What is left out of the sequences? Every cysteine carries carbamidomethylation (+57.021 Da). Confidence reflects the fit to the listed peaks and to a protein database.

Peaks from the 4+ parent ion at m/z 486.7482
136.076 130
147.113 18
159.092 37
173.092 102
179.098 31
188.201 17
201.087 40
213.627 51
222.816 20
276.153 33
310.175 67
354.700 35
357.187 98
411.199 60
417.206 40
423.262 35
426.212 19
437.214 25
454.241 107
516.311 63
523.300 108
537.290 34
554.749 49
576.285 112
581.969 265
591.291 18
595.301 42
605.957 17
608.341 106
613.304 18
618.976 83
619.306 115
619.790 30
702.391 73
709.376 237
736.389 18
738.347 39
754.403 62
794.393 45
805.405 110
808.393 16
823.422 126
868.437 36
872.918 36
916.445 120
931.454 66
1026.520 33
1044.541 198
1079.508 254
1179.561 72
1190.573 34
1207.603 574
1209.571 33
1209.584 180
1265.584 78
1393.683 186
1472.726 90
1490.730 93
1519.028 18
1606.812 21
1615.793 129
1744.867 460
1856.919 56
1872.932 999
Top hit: none found
Precursor neutral mass: 1942.964 Da

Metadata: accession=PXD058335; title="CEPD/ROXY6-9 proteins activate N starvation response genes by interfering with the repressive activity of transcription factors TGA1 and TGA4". Sampled organism(s): Arabidopsis thaliana. Experimental condition: strain: Col-0; material: root; treatment: biotin 150 µM, 1 h; extract: streptavidin pull-down of biotinylated proteins. The protease here was trypsin. The instrument was Q Exactive HF. The software merged each recognised isotope cluster into one peak at charge 1.